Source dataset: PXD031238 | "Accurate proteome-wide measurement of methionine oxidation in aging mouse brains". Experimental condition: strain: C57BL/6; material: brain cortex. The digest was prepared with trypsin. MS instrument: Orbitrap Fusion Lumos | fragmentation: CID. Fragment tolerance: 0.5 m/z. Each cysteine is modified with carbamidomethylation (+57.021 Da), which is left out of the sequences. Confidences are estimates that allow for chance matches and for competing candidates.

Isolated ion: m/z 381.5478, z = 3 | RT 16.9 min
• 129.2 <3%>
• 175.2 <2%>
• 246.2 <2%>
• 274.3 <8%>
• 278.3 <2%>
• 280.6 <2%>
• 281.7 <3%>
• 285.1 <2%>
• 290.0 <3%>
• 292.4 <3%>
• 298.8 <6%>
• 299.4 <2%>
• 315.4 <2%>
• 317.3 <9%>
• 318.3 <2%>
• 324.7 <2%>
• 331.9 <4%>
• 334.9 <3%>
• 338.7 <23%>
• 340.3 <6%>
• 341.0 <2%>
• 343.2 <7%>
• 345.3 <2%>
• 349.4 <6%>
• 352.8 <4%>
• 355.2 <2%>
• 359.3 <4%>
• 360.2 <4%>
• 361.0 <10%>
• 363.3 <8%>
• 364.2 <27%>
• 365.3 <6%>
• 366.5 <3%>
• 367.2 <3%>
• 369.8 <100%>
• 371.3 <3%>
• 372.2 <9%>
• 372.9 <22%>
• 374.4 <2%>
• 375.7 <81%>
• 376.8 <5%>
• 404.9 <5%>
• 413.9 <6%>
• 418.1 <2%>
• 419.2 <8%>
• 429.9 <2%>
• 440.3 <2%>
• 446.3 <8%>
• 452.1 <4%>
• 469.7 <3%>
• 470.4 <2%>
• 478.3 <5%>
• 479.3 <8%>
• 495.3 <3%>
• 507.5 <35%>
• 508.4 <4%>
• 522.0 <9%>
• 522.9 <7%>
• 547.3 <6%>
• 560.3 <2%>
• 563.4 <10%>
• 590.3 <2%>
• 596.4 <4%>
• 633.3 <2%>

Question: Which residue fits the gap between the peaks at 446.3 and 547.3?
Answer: The gap comes to 101.0. The residue that fits is threonine (T), residue mass 101.0.

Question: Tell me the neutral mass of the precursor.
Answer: The calculation (m/z − 1.00728) × 3 returns 1141.622 Da.

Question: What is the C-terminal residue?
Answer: R (arginine).

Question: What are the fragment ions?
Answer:
375.7: prec-18^3+
507.5: y9^2+
364.2: b3-18
372.2: y7-18^2+
317.3: y3
446.3: y4
547.3: y5
596.4: b5
495.3: b4
175.2: y1
246.2: y2

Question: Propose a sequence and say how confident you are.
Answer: QRPLTTEAAR
ID confidence: near certain, 99%

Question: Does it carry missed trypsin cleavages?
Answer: None present.

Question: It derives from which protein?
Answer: Proline rich 36 (Prr36, E9PV26), residues 234 to 243.

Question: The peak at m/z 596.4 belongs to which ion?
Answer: m/z 596.4 is identified as b5, representing the first 5 residues (QRPLT), charge 1+.

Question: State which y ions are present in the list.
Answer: y1, y2, y3, y4, y5 and y9.